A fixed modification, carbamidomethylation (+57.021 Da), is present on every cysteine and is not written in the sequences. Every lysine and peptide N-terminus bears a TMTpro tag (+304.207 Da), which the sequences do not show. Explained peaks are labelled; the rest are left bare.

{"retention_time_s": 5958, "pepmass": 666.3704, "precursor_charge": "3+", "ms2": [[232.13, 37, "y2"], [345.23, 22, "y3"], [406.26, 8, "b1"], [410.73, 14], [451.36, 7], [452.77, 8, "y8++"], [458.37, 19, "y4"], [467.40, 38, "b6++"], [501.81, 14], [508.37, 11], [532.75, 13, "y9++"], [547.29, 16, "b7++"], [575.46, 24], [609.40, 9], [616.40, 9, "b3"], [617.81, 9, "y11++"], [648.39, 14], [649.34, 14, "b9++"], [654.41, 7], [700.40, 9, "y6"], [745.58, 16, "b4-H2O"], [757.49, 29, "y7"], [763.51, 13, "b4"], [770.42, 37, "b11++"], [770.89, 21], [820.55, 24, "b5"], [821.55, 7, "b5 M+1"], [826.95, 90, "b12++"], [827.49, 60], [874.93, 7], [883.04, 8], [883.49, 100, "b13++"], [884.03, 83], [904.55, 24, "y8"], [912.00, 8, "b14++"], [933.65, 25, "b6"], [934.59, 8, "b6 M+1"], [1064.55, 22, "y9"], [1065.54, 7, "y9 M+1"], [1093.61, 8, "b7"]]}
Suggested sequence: TPLFGICFGNQILGR
Match probability: 99%
Mods: only the fixed ones | Molecular formula: C85[13C]7H146N22[15N]2O23S | Theoretical neutral mass: 1996.0889 Da | Precursor error: +0.2 ppm | Explained intensity: 69% | Bond coverage: 12 of 14 | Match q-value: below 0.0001 | From protein: Carbamoyl phosphate synthase small chain (carA, A0A291Q454) | Measured neutral mass: 1996.089 Da | Residues whose order the peaks leave open: P2-L3, N10-Q11

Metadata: In terms of species, the sample is from Streptomyces formicae. Conditions of this sample: material: whole-cell biomass; medium: SFM agar; time: 5 days growth. Proteolysis: trypsin. Instrument: Orbitrap Eclipse; fragmentation: CID. MS2 resolution: low (0.5 m/z tolerance).